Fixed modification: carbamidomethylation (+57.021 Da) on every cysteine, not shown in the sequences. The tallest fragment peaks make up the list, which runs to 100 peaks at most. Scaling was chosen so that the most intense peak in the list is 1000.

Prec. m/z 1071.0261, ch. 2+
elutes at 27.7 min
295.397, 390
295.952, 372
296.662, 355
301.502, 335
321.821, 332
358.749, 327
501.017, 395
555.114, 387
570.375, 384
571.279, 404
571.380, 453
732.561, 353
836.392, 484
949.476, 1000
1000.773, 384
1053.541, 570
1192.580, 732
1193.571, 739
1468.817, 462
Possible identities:
1) VVDQEQHLPEKQDTFAEK, probability 60%
Labelled peaks: 571.28 -> b5, 836.39 -> b7, 949.48 -> b8, 1192.58 -> y10

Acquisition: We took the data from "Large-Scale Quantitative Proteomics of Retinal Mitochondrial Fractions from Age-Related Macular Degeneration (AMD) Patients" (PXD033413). Sample: Homo sapiens. Conditions of this sample: material: retinal pigment epithelium, organelle-enriched fraction; clinical group: early AMD (Minnesota Grading System stage 2). Protein cleavage by trypsin. Recorded on Orbitrap Fusion Lumos.